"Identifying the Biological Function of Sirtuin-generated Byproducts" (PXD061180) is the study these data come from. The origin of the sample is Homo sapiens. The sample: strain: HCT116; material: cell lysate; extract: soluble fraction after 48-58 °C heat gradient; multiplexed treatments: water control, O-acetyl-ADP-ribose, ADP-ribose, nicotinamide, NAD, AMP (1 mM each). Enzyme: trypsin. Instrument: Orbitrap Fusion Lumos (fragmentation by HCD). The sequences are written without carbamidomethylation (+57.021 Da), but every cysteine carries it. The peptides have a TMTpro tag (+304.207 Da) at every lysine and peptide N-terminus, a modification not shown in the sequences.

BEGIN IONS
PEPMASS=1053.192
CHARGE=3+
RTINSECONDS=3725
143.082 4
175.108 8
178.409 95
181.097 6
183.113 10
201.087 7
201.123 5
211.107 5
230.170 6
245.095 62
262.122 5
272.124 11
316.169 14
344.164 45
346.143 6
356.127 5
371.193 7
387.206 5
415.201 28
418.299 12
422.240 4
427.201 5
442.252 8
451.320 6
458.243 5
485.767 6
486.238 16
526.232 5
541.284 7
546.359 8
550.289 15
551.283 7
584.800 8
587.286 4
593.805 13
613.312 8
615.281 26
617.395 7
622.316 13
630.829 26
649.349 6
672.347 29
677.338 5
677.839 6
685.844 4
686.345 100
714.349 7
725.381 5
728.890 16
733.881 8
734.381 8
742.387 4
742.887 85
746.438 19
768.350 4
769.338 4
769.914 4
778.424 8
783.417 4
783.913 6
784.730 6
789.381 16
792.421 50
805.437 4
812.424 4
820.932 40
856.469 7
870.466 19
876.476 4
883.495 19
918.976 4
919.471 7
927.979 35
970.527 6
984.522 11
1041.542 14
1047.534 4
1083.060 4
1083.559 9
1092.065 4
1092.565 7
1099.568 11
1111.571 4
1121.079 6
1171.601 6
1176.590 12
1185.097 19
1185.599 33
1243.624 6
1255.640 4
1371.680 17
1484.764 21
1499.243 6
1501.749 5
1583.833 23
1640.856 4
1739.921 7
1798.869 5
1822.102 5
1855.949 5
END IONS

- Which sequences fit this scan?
  IQAEHSESGQLVGVDLNTGEPM[Oxidation]VAAEVG
Estimated probability: 0.98

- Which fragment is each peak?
  143.082 is AA internal, 175.108 is y2, 201.087 is AE internal, 245.095 is PM[Oxidation] internal, 272.124 is GVD internal, 344.164 is PM[Oxidation]V internal, 371.193 is VGVD internal, 415.201 is PM[Oxidation]VA internal, 418.299 is b1, 442.252 is b5^2, 485.767 is b6^2, 486.238 is PM[Oxidation]VAA internal, 541.284 is b7-H2O^2, 546.359 is b2, 550.289 is b7^2, 584.800 is b8-H2O^2, 593.805 is b8^2, 613.312 is b9-H2O^2, 615.281 is PM[Oxidation]VAAE internal, 617.395 is b3, 622.316 is b9^2, 677.338 is b10-H2O^2, 677.839 is b10-H2O^2+i, 686.345 is b10^2, 725.381 is y8-CH4SO, 733.881 is b11-H2O^2, 734.381 is b11-H2O^2+i, 742.887 is b11^2, 746.438 is b4, 783.417 is b12-H2O^2, 783.913 is b12-NH3^2, 789.381 is y8, 792.421 is b12^2, 812.424 is b13-NH3^2, 820.932 is b13^2, 870.466 is b14^2, 883.495 is b5, 918.976 is b15-H2O^2, 919.471 is b15-NH3^2, 927.979 is b15^2, 970.527 is b6, 984.522 is b16^2, 1041.542 is b17^2, 1083.060 is b18-H2O^2, 1083.559 is b18-NH3^2, 1092.065 is b18^2, 1092.565 is b18^2+i, 1099.568 is b7, 1111.571 is b19-H2O^2, 1176.590 is b20-NH3^2, 1185.097 is b20^2, 1185.599 is b20^2+i, 1243.624 is b9, 1371.680 is b10, 1484.764 is b11, 1583.833 is b12, 1640.856 is b13, 1739.921 is b14

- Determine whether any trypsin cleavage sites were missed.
  None present.